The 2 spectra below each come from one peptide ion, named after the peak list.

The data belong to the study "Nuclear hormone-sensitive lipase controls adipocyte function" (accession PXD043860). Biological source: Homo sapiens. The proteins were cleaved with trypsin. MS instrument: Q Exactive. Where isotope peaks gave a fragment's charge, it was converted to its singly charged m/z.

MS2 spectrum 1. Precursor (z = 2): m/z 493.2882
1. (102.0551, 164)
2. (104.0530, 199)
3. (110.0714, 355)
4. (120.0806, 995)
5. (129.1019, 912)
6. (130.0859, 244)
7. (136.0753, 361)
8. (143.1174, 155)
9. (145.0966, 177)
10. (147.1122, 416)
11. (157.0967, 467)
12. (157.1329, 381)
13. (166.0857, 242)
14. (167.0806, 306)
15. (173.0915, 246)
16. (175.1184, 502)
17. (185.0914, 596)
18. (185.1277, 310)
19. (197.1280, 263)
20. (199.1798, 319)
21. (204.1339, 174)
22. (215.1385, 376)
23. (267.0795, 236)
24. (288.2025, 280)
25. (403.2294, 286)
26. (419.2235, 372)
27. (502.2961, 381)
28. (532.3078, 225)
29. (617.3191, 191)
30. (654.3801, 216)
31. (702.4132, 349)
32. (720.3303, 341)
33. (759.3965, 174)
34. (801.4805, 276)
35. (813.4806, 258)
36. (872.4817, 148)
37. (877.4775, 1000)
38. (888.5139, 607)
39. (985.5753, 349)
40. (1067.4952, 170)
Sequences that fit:
1) PSVGLIANSK: high
Peak assignments:
y1-18 129.1019
y9 888.5139
b2 185.0914
a2 157.0967
y1 147.1122
y4 419.2235
y7 702.4132
b2-18 167.0806
y8 801.4805
y1-17 130.0859
y5 532.3078

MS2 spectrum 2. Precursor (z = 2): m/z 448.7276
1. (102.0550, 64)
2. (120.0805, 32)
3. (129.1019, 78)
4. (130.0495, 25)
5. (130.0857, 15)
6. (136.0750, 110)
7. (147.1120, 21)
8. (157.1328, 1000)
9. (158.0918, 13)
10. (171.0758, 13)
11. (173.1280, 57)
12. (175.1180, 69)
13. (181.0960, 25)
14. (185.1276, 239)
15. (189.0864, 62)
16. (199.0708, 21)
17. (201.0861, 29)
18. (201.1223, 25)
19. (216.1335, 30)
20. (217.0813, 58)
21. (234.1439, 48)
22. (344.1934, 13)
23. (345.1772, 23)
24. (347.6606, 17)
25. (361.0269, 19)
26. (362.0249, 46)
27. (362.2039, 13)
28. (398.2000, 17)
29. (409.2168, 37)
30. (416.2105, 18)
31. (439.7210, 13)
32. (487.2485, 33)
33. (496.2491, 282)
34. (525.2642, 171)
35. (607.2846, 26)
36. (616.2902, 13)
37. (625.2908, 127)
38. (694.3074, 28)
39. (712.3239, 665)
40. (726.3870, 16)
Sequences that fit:
1) AISESAYR: high
Peak assignments:
a2 157.1328
y6 712.3239
y4 496.2491
b2 185.1276
y5 625.2908
imm(Y) 136.0750
y1 175.1180
imm(E) 102.0550
SE-28 internal 189.0864
SE internal 217.0813
IS-28 internal 173.1280
y3 409.2168
y6-18 694.3074
y5-18 607.2846
IS internal 201.1223
SE-18 internal 199.0708
y6-18^2+ 347.6606
y1-17 158.0918
prec-18^2+ 439.7210